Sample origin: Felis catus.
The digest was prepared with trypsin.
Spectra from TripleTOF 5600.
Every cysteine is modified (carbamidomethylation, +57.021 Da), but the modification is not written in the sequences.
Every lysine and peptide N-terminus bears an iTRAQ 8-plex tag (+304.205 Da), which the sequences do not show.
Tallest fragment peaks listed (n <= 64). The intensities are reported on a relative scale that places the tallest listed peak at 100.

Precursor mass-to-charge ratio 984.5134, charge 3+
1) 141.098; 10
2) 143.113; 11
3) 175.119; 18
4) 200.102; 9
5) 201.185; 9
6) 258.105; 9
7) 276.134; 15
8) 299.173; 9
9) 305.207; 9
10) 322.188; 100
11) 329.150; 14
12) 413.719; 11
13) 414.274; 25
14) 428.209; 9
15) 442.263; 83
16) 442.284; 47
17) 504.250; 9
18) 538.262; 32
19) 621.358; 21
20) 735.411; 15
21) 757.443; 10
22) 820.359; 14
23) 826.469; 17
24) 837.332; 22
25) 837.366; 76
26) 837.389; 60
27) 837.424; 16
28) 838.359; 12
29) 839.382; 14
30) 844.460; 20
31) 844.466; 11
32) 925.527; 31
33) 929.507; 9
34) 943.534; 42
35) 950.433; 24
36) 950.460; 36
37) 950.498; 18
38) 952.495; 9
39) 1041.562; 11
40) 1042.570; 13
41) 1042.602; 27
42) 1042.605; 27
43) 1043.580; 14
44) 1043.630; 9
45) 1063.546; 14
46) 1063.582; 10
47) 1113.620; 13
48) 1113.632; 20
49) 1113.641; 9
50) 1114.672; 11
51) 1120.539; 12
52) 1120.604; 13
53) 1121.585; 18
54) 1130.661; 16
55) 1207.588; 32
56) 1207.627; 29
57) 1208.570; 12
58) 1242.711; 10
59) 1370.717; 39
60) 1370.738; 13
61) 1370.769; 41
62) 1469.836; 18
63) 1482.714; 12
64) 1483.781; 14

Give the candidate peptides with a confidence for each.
{"HPFASVVAQEVFQSGIIPSDTDFR": "99%"}

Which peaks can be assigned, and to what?
175.12 -> y1 | 200.10 -> internal-AQ | 276.13 -> internal-FQ | 299.17 -> internal-VAQ | 322.19 -> y2 | 414.27 -> a1 | 442.26 -> b1 | 538.26 -> y4 | 621.36 -> b9^2 | 735.41 -> b11^2 | 757.44 -> b4 | 820.36 -> y7-NH3 | 837.37 -> y7 | 837.42 -> y23^3 | 844.46 -> b5 | 925.53 -> b6-H2O | 943.53 -> b6 | 950.46 -> y8 | 1042.60 -> b7 | 1063.55 -> y9 | 1113.63 -> b8 | 1207.59 -> y11 | 1207.63 -> b20^2 | 1370.74 -> b10 | 1482.71 -> y13